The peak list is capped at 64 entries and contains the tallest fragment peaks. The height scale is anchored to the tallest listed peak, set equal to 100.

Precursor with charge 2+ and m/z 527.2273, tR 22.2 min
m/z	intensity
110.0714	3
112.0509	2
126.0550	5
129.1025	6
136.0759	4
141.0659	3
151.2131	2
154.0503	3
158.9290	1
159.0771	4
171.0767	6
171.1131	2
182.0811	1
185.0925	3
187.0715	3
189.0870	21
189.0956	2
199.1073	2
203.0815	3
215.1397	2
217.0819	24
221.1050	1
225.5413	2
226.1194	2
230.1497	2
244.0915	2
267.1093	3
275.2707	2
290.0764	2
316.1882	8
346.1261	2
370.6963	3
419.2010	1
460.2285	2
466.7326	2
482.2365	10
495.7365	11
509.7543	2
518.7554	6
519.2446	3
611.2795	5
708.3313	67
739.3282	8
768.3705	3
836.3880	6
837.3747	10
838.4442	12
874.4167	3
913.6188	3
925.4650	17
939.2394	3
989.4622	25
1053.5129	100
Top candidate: SEEPEGRSY
Reliability: firm, 99%
Mods: none
Error: -1.0 ppm
Matched intensity: 34%
Bonds covered: 5 of 8
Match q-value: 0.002
Source protein: Nectin-4 (NECTIN4, Q96NY8)
Precursor neutral mass: 1052.440 Da
Order taken from the database: S1-E2, G6-S8
Fragment ions:
* 182.08 = y(1)
* 482.24 = y(4)
* 611.28 = y(5)
* 708.33 = y(6)
* 837.37 = y(7)
* 217.08 = b(2)
* 346.13 = b(3)
* 189.09 = a(2)
* 136.08 = imm Y

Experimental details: The sample was taken from Homo sapiens. Sample conditions: material: primary tumor tissue (sigmoid colon); clinical group: colon adenocarcinoma; extract: HLA class I peptides (W6/32 immunoprecipitation). No digest: the peptides were measured without adding a protease. For these measurements the instrument was Orbitrap Ascend.